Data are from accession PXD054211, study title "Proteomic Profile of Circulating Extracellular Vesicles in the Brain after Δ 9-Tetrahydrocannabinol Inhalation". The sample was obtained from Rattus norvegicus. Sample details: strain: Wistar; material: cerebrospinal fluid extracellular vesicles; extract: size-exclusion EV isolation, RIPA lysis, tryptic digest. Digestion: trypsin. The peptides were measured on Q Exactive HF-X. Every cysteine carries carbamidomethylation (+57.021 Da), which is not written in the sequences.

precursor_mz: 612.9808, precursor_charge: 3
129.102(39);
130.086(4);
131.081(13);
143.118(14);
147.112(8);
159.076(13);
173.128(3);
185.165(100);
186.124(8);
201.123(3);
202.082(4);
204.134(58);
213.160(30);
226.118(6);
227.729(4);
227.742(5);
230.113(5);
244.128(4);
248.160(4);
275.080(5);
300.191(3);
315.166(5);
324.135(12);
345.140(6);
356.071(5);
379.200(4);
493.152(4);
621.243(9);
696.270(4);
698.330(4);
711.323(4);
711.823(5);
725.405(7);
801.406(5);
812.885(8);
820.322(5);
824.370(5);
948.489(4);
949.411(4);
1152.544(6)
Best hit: VLSAADKTNIKNCW(diox)GK
Estimated confidence: 85%
Lower-ranked matches: something unlisted - 15%
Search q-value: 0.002
Precursor neutral mass: 1835.921 Da
Identified fragments:
129.102(39) y1-H2O+;
130.086(4) y1-NH3+;
131.081(13) SA-CO internal;
143.118(14) unknown;
147.112(8) y1+;
159.076(13) SA internal;
173.128(3) LS-CO internal;
185.165(100) a2+;
186.124(8) y2-H2O+;
201.123(3) LS internal;
202.082(4) unknown;
204.134(58) y2+;
213.160(30) b2+;
226.118(6) unknown;
227.729(4) unknown;
227.742(5) unknown;
230.113(5) SAA internal;
244.128(4) DK internal;
248.160(4) unknown;
275.080(5) NC internal;
300.191(3) b3+;
315.166(5) ADK internal;
324.135(12) unknown;
345.140(6) SAAD internal;
356.071(5) unknown;
379.200(4) unknown;
493.152(4) NCW(diox) internal;
621.243(9) KNCW(diox) internal;
696.270(4) y5+;
698.330(4) y11++;
711.323(4) unknown;
711.823(5) unknown;
725.405(7) unknown;
801.406(5) unknown;
812.885(8) y14++;
820.322(5) unknown;
824.370(5) y6+;
948.489(4) unknown;
949.411(4) unknown;
1152.544(6) y9+